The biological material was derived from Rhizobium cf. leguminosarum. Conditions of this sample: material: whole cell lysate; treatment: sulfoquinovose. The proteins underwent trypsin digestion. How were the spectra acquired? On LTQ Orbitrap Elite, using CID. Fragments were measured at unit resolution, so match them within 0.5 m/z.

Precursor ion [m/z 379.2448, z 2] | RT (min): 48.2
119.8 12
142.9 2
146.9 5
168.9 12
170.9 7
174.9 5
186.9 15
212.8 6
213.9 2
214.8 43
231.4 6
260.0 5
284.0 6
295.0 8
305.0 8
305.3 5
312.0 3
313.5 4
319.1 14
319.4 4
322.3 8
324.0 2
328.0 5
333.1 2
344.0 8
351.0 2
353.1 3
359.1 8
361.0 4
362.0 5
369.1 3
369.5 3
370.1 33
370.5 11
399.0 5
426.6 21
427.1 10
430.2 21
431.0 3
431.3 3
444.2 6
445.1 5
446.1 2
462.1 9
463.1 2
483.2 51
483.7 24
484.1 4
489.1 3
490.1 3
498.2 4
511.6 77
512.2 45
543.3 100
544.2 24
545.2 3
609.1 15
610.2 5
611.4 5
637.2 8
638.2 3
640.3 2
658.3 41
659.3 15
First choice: VDLAVLK (confidence 65%); alternatively VDIAVLK (confidence 30%)
I/L variants: identical fragment masses.
Precursor neutral mass: 756.475 Da
Interpreted peaks for the first candidate: [(186.9, "a2+"), (214.8, "b2+"), (260.0, "y2+"), (328.0, "b3+"), (359.1, "y3+"), (370.1, "precursor-H2O++"), (399.0, "b4+"), (430.2, "y4+"), (431.0, "y4+ iso1"), (498.2, "b5+"), (543.3, "y5+"), (544.2, "y5+ iso1"), (611.4, "b6+"), (640.3, "y6-H2O+"), (658.3, "y6+"), (659.3, "y6+ iso1")]